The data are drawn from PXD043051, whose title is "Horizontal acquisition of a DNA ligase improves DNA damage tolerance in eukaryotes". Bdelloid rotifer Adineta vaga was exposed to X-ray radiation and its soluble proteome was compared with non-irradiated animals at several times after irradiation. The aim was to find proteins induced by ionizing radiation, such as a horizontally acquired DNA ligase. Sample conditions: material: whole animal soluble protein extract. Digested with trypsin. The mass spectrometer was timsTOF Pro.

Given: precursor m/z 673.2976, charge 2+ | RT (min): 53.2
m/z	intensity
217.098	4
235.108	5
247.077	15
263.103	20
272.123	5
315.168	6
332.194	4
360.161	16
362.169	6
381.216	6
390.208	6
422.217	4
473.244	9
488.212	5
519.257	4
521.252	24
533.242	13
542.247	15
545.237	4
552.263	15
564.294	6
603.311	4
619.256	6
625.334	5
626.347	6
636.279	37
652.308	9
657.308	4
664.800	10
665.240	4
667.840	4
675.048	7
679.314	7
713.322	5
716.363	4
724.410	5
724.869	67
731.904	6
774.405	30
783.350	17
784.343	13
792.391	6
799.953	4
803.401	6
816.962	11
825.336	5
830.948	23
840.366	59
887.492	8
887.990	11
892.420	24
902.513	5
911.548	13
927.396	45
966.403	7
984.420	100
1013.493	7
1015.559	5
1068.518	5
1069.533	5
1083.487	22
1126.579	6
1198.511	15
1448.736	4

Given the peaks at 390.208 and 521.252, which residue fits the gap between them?
Observed 131.044, residue mass 131.040, matched to methionine (M).

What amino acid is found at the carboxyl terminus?
R, that is, arginine.

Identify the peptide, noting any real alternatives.
* FDVGSGFDMSQR [99%]

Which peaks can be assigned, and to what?
235.108 -> a2, 247.077 -> internal-DM, 263.103 -> b2, 272.123 -> internal-DVG, 362.169 -> b3, 390.208 -> y3, 488.212 -> b5-H2O, 521.252 -> y4, 533.242 -> y10-H2O 2+, 542.247 -> y10 2+, 545.237 -> b6-H2O, 619.256 -> y5-NH3, 636.279 -> y5, 783.350 -> y6, 825.336 -> b8, 840.366 -> y7, 927.396 -> y8, 966.403 -> y9-H2O, 984.420 -> y9, 1083.487 -> y10, 1198.511 -> y11

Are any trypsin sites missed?
No missed cleavages.

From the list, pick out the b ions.
b2, b3 and b8.

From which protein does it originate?
DNA ligase/mRNA capping enzyme (XAT740_LOCUS30283, A0A815FNP9, Adineta ricciae), residues 217 to 228 (other genes whose proteins hold it: 1).

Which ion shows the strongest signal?
The m/z 984.420 peak is y9, meaning the last 9 residues (GSGFDMSQR), charge 1+.